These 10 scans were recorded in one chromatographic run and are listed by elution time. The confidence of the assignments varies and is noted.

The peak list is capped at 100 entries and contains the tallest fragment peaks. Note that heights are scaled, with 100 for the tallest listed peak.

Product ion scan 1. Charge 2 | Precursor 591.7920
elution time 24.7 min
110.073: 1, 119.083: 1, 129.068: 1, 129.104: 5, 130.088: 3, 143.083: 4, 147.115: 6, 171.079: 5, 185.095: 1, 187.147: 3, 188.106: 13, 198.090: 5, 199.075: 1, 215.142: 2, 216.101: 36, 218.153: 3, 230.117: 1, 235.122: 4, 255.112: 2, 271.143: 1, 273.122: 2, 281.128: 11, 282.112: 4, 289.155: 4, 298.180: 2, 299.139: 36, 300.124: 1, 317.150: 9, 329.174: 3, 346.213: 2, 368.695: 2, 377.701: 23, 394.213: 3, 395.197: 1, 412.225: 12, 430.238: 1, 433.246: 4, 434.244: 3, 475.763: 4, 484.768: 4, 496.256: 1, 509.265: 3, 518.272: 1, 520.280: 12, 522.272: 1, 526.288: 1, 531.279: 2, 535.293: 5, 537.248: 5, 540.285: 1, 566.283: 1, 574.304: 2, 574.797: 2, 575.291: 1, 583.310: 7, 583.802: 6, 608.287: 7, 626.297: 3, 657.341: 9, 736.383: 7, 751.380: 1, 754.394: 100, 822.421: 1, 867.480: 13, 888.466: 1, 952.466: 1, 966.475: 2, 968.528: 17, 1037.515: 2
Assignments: no ion series assigned
Putative peptide: unknown

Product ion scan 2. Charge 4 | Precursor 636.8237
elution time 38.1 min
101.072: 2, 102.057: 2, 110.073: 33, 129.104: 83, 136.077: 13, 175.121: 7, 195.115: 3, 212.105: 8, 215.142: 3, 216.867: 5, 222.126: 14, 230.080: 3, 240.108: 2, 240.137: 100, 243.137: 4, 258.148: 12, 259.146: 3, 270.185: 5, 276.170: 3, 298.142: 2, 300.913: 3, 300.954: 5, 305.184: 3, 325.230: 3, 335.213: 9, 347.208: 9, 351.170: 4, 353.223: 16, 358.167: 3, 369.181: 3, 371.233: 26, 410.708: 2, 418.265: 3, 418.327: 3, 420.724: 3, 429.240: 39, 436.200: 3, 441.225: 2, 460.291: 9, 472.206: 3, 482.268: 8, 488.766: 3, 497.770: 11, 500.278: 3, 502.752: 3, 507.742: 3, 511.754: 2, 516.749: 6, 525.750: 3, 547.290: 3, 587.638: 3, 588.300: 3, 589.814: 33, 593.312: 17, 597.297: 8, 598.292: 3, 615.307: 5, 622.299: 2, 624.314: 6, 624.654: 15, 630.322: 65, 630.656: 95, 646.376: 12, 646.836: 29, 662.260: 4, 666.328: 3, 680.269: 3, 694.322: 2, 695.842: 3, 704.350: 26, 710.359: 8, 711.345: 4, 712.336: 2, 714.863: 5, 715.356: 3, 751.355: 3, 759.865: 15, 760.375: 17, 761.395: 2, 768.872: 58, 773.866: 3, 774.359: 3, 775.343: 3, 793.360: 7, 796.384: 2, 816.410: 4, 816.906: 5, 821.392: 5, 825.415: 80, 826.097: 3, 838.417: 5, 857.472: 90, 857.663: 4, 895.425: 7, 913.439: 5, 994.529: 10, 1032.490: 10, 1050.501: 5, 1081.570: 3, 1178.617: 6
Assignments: 305.184 [y3 +TGK]; 547.290 [y5 +NQ]; 710.359 [y6 +Y]; 838.417 [y7 +Q]; 593.312 [y10(2+) +AYL]; 230.080 [b2 +ND]; 358.167 [b3 +K]; 714.863 [b14(2+)]; 796.384 [b15(2+) +Y]; 129.104 [y1-18]; 821.392 [y7-17]; 410.708 [y7-18(2+)]; 420.724 [b8-18(2+)]; 101.072 [immonium Q]; 102.057 [immonium E]; 136.077 [immonium Y]
Putative peptide: NDKDVSKAPEATTAYLQYNQTGK with an M+2 precursor
Certainty: fair, 80%

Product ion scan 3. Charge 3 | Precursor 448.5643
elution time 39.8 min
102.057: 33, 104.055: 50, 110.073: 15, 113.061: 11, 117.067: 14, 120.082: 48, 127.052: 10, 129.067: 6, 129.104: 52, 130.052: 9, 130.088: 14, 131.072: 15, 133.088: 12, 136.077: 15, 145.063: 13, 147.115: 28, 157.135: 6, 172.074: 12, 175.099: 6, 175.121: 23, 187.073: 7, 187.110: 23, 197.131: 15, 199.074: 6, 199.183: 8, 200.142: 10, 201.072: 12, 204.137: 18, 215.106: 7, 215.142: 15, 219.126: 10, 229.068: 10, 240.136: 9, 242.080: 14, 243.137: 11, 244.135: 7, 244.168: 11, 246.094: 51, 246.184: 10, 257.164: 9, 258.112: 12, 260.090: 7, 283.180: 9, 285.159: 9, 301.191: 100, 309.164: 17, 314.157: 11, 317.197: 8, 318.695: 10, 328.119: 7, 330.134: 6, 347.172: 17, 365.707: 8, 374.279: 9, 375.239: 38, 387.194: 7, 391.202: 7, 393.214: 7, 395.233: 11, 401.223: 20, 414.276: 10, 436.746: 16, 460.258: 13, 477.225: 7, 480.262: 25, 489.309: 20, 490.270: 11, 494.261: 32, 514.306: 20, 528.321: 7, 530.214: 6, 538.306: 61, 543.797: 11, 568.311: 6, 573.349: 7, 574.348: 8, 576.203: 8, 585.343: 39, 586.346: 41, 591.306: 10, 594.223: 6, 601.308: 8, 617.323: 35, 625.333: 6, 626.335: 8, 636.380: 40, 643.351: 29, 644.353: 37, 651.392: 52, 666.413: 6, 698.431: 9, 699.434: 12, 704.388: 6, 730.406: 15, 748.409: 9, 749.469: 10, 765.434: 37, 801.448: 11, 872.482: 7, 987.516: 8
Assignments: 147.115 [y1 +K]; 246.184 [y2 +V]; 374.279 [y3 +K]; 489.309 [y4 +D]; 636.380 [y5 +F]; 318.695 [y5(2+)]; 749.469 [y6 +I]; 375.239 [y6(2+)]; 594.223 [b5]; 129.104 [y1-18]; 130.088 [y1-17]; 530.214 [b5-64]; 576.203 [b5-18]; 102.057 [immonium E]; 104.055 [immonium M]; 120.082 [immonium F]
Putative peptide: M(ox)TDTEIFDKVK with an M+1 precursor
Certainty: good, 95%
Mods: oxidation on M1 | Explained intensity: 23%

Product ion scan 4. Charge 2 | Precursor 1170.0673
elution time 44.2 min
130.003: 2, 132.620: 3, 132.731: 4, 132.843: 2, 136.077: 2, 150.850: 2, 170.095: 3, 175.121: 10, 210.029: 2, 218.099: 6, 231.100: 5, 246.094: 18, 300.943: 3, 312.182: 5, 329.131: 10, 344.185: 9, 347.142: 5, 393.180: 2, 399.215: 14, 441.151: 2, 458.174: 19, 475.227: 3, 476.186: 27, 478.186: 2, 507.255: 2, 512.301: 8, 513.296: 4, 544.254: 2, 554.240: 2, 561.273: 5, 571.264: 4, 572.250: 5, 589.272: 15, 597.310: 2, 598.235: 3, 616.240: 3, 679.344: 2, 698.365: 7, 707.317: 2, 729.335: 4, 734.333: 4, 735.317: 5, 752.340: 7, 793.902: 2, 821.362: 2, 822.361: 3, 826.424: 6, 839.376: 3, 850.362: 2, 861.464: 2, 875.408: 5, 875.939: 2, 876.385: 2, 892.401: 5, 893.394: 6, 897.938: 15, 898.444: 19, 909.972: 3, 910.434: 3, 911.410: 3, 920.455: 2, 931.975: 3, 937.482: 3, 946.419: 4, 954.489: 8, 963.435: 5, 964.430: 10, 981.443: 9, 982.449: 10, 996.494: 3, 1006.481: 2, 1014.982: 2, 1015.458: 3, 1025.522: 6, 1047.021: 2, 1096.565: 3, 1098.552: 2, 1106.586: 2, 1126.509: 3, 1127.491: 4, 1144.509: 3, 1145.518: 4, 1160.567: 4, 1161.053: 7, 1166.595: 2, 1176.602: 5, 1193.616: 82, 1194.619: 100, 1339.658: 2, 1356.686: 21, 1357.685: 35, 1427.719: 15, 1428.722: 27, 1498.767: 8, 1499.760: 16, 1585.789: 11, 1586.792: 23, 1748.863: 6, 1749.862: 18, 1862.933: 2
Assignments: 175.121 [y1 +R]; 312.182 [y2 +H]; 399.215 [y3 +S]; 512.301 [y4 +I]; 698.365 [y6 +GE]; 826.424 [y7 +Q]; 954.489 [y8 +Q]; 1025.522 [y9 +A]; 1096.565 [y10 +A]; 1193.616 [y11 +P]; 597.310 [y11(2+)]; 1356.686 [y12 +Y]; 1427.719 [y13 +A]; 1498.767 [y14 +A]; 1585.789 [y15 +S]; 1748.863 [y16 +Y]; 246.094 [b2 +NM]; 347.142 [b3 +T]; 476.186 [b4 +E]; 589.272 [b5 +I]; 752.340 [b6 +Y]; 839.376 [b7 +S]; 981.443 [b9 +AA]; 1144.509 [b10 +Y]; 1176.602 [y11-17]; 1339.658 [y12-17]; 329.131 [b3-18]; 458.174 [b4-18]; 571.264 [b5-18]; 572.250 [b5-17]; 734.333 [b6-18]; 735.317 [b6-17]; 821.362 [b7-18]; 892.401 [b8-18]; 893.394 [b8-17]; 963.435 [b9-18]; 964.430 [b9-17]; 1126.509 [b10-18]; 1127.491 [b10-17]; 218.099 [a2]; 561.273 [a5]; 231.100 [int(TE)]; 344.185 [int(TEI)]; 393.180 [int(YSAA)]; 475.227 [int(MTEI)]; 507.255 [int(TEIY)]; 136.077 [immonium Y]; 822.361 [b7-18 isotope]; 982.449 [b9 isotope]; 1145.518 [b10 isotope]; 1194.619 [y11 isotope]; 1357.685 [y12 isotope]; 1428.722 [y13 isotope]; 1499.760 [y14 isotope]; 1586.792 [y15 isotope]; 1749.862 [y16 isotope]
Putative peptide: NMTEIYSAAYPAAQQGEISHR with an M+2 precursor
Certainty: firm, 99%
Mods: none | Explained intensity: 81%

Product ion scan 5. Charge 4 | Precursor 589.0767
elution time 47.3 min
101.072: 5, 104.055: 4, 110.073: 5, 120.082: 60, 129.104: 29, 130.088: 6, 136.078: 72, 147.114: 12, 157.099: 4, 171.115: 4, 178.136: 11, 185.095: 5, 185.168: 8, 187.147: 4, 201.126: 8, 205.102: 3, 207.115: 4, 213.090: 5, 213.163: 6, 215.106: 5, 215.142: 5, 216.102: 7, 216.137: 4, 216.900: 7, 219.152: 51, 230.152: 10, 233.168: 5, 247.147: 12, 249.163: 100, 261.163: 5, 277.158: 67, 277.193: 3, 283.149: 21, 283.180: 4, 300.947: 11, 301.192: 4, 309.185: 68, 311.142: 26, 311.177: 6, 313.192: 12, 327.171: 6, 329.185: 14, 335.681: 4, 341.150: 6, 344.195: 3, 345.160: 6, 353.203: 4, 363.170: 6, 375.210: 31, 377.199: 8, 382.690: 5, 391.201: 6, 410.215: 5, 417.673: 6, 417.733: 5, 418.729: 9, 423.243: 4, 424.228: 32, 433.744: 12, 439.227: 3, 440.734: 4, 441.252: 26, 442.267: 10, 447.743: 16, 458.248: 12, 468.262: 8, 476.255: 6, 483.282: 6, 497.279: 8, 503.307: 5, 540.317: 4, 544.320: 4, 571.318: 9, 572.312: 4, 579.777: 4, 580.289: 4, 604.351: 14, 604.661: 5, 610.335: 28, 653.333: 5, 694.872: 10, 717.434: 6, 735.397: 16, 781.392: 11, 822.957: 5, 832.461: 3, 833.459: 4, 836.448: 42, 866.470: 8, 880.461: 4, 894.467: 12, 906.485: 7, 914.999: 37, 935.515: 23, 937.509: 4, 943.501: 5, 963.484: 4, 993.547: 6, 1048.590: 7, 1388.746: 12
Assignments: 147.114 [y1 +K]; 375.210 [y3 +PM]; 503.307 [y4 +K]; 604.351 [y5 +T]; 735.397 [y6 +M]; 836.448 [y7 +T]; 418.729 [y7(2+)]; 935.515 [y8 +V]; 468.262 [y8(2+)]; 1388.746 [y12]; 694.872 [y12(2+)]; 822.957 [y14(2+) +KQ]; 866.470 [y15(2+) +S]; 914.999 [y16(2+) +P]; 610.335 [y16(3+)]; 277.158 [b2 +IY]; 424.228 [b3 +F]; 129.104 [y1-18]; 130.088 [y1-17]; 410.215 [y7-17(2+)]; 906.485 [y16-17(2+)]; 249.163 [a2]; 157.099 [int(PS-28)]; 185.095 [int(PS)]; 185.168 [int(IV-28)]; 201.126 [int(VT)]; 213.090 [int(PD)]; 213.163 [int(IV)]; 216.137 [int(SK)]; 219.152 [int(FV-28)]; 230.152 [int(TK)]; 247.147 [int(FV)]; 283.149 [int(YF-28)]; 311.142 [int(YF)]; 313.192 [int(PSK)]; 341.150 [int(QPD)]; 344.195 [int(SKQ)]; 441.252 [int(PSKQ)]; 442.267 [int(QIVT)]; 458.248 [int(MTKP)]; 653.333 [int(PSKQPD)]; 101.072 [immonium Q]; 104.055 [immonium M]; 120.082 [immonium F]; 136.078 [immonium Y]
Putative peptide: IYFVPSKQPDQIVTMTKPMK with an M+2 precursor
Certainty: firm, 99%
Mods: none | Explained intensity: 69%

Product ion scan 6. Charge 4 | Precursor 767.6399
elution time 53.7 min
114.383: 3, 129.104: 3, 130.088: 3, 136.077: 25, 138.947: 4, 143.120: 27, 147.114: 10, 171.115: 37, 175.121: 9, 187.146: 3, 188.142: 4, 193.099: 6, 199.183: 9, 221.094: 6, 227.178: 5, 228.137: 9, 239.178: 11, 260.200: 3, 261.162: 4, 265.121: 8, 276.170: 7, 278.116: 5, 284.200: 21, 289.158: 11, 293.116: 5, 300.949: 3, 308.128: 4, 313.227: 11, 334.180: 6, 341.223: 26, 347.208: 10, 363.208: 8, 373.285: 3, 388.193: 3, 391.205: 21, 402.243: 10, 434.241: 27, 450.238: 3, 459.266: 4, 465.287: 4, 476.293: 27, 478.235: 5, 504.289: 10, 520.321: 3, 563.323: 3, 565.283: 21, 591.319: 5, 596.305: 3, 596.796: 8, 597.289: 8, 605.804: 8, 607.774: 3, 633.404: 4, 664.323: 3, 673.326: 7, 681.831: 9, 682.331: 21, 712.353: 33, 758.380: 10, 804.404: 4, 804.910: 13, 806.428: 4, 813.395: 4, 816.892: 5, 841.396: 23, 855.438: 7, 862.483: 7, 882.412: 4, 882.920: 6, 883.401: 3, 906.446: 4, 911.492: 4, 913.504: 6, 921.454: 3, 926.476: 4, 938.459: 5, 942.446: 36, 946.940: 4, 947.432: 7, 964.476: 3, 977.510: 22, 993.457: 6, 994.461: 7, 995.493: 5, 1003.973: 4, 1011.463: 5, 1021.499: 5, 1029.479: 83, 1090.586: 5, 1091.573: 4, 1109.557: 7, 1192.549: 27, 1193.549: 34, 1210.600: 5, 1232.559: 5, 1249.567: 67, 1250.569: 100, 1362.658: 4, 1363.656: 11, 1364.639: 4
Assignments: 175.121 [y1 +R]; 911.492 [y8]; 804.910 [y14(2+)]; 855.438 [y15(2+) +T]; 964.476 [y17(2+) +SM]; 1021.499 [y18(2+) +N]; 813.395 [b7]; 926.476 [b8 +I]; 712.353 [y12-17(2+)]
Putative peptide: QFSHLEAIVNSMTPAEREDPDLINPSR with an M+1 precursor
Certainty: speculative, 35%
Lower-ranked matches: LINTDMTAPNKVSIDSM(ox)EIRDDETTIK with an M+1 precursor - speculative, 20%

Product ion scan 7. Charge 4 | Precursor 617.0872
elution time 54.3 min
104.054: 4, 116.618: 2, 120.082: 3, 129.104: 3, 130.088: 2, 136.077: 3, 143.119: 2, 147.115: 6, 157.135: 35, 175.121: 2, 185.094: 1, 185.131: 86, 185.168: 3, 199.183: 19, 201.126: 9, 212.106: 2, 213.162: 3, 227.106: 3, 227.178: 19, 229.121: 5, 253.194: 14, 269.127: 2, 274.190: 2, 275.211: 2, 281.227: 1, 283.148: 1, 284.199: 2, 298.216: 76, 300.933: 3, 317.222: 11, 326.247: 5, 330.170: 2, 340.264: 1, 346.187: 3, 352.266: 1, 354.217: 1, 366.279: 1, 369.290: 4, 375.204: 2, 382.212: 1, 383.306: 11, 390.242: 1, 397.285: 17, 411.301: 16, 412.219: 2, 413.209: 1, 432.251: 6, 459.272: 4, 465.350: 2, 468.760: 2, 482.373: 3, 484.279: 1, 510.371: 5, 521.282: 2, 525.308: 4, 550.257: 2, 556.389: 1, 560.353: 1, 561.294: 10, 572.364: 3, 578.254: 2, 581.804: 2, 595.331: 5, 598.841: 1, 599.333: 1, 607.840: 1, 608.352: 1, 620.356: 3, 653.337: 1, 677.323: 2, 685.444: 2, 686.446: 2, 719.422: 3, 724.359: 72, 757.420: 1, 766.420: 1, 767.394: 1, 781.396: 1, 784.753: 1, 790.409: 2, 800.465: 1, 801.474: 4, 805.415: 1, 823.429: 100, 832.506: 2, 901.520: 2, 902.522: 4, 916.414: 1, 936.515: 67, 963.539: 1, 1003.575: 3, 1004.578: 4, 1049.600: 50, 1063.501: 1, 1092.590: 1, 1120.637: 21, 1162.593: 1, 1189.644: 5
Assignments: 147.115 [y1 +K]; 275.211 [y2 +K]; 390.242 [y3 +D]; 521.282 [y4 +M]; 620.356 [y5 +V]; 719.422 [y6 +V]; 832.506 [y7 +L]; 963.539 [y8 +M]; 1092.590 [y9 +E]; 1189.644 [y10 +P]; 595.331 [y10(2+)]; 757.420 [y13(2+) +PNL]; 185.131 [b2 +IA]; 653.337 [b6]; 766.420 [b7 +I]; 1162.593 [b11]; 581.804 [b11(2+)]; 129.104 [y1-18]; 130.088 [y1-17]; 157.135 [a2]; 104.054 [immonium M]
Putative peptide: IATTHEIQGPNLPEMLVVMDKK with an M+1 precursor
Certainty: firm, 99%
Mods: none | Explained intensity: 20%

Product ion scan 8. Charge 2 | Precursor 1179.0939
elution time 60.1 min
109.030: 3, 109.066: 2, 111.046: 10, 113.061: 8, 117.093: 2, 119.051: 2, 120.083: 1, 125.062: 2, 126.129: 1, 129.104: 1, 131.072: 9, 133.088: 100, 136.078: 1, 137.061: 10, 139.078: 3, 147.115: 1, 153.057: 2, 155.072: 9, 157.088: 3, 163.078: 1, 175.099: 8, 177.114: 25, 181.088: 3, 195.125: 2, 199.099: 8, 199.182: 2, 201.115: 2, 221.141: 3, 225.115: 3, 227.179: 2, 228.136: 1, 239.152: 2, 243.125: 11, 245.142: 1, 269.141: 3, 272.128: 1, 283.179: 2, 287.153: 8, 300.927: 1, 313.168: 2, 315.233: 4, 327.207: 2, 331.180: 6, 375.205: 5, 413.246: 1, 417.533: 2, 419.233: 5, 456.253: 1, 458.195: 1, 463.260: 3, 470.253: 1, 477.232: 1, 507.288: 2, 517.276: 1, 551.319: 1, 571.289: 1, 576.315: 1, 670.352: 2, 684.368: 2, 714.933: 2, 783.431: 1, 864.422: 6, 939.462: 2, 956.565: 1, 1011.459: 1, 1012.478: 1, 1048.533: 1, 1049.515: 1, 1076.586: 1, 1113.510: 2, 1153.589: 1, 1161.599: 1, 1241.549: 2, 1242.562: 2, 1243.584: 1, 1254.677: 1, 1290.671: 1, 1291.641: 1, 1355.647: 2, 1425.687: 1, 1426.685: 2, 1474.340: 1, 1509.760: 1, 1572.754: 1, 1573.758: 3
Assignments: 147.115 [y1 +K]; 864.422 [y7]; 1011.459 [y8 +M(ox)]; 1241.549 [y10 +ET]; 1425.687 [y12 +AL]; 1572.754 [y13 +F]; 227.179 [b2 +LI]; 413.246 [b4 +AD]; 684.368 [b7 +GVD]; 783.431 [b8 +V]; 129.104 [y1-18]; 551.319 [b6-18]; 199.182 [a2]; 120.083 [immonium F]; 1242.562 [y10 isotope]; 1426.685 [y12 isotope]; 1573.758 [y13 isotope]
Putative peptide: LIADGVDVFALETM(ox)PNFEETK with an M+2 precursor
Certainty: good, 90%
Mods: oxidation on M14 | Explained intensity: 9%

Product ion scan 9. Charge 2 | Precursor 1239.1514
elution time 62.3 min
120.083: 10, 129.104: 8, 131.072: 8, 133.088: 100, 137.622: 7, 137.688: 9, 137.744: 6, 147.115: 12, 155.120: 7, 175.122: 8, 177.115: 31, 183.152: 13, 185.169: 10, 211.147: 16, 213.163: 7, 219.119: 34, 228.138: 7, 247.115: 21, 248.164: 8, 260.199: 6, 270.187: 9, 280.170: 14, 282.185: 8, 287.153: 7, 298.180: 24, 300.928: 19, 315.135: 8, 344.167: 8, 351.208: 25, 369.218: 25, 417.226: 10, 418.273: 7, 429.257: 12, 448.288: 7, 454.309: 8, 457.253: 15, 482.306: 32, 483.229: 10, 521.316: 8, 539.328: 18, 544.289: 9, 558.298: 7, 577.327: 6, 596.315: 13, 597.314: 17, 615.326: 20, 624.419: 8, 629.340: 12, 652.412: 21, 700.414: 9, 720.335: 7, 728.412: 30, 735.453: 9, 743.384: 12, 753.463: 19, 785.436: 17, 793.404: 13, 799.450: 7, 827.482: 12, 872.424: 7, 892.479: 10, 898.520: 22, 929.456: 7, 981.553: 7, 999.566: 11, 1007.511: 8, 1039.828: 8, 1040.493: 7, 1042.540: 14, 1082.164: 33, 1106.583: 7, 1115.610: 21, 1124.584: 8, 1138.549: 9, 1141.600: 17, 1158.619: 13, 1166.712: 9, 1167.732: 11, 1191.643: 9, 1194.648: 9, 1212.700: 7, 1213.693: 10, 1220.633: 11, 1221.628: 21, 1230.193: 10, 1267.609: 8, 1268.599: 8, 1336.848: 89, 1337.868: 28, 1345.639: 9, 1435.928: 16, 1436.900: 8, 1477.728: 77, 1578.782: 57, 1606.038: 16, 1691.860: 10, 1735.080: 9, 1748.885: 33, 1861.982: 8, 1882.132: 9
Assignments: 147.115 [y1 +K]; 260.199 [y2 +I]; 448.288 [y4 +TS]; 577.327 [y5 +E]; 793.404 [y7 +TD]; 892.479 [y8 +V]; 1007.511 [y9 +D]; 1138.549 [y10 +M]; 1477.728 [y13 +PIE]; 1578.782 [y14 +T]; 1691.860 [y15 +I]; 1748.885 [y16 +G]; 1861.982 [y17 +L]; 247.115 [b2 +M(ox)V]; 344.167 [b3 +P]; 457.253 [b4 +L]; 544.289 [b5 +S]; 615.326 [b6 +A]; 728.412 [b7 +L]; 785.436 [b8 +G]; 898.520 [b9 +I]; 999.566 [b10 +T]; 129.104 [y1-18]; 1106.583 [y21-18(2+)]; 280.170 [b3-64]; 597.314 [b6-18]; 981.553 [b10-18]; 219.119 [a2]; 429.257 [a4]; 700.414 [a7]; 298.180 [int(PLS)]; 369.218 [int(PLSA)]; 482.306 [int(PLSAL)]; 539.328 [int(PLSALG)]
Putative peptide: M(ox)VPLSALGITPIEMDVTDETSIK with an M+1 precursor
Certainty: firm, 99%
Mods: oxidation on M1 | Explained intensity: 40%

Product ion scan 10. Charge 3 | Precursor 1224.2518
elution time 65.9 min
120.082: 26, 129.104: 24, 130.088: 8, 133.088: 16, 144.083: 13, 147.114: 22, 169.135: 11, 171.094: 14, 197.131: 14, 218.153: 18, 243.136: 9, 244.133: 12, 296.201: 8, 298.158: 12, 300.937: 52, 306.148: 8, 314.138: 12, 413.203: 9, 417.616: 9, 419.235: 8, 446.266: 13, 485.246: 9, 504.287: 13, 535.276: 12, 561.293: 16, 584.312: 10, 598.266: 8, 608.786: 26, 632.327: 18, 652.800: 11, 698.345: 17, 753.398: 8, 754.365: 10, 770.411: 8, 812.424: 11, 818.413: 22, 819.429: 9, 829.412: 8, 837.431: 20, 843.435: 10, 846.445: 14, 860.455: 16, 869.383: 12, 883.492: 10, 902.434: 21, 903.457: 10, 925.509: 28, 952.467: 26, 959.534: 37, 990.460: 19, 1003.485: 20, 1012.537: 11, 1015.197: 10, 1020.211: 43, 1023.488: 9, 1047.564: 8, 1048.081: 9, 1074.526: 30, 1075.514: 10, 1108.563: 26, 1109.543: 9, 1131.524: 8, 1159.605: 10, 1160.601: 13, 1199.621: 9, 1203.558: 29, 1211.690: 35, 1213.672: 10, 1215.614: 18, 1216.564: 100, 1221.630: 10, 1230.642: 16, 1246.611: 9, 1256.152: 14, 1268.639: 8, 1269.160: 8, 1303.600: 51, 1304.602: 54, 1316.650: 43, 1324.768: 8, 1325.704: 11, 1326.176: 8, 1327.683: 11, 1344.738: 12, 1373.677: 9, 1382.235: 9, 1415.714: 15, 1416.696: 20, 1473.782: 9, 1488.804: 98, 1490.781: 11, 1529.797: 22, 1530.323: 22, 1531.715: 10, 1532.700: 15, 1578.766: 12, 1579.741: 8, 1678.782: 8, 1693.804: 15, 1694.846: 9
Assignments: 147.114 [y1 +K]; 218.153 [y2 +A]; 446.266 [y4 +DI]; 561.293 [y5 +D]; 632.327 [y6 +A]; 818.413 [y7 +W]; 990.460 [y9 +GD]; 1216.564 [y11 +PE]; 608.786 [y11(2+)]; 1303.600 [y12 +S]; 1416.696 [y13 +L]; 1531.715 [y14 +D]; 1678.782 [y15 +F]; 812.424 [b8]; 925.509 [b9 +I]; 1012.537 [b10 +S]; 1159.605 [b11 +F]; 1230.642 [b12 +A]; 130.088 [y1-17]; 1325.704 [b13-18]; 129.104 [a2]; 244.133 [a3]; 306.148 [int(SFA)]; 314.138 [int(PTD)]; 419.235 [int(ISFA)]; 120.082 [immonium F]; 1160.601 [b11 isotope]; 1304.602 [y12 isotope]
Putative peptide: GVDKPTDVISFALEEGDDTFDLSPEGDWADDIAK with an M+3 precursor
Certainty: good, 90%
Mods: none | Explained intensity: 34%

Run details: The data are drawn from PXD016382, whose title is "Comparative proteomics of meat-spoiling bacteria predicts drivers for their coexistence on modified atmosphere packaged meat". Conditions of this sample: material: bacterial cells; medium: meat simulation medium; time: exponential growth phase. Protein cleavage by trypsin. Acquisition: HCD on Q Exactive HF-X.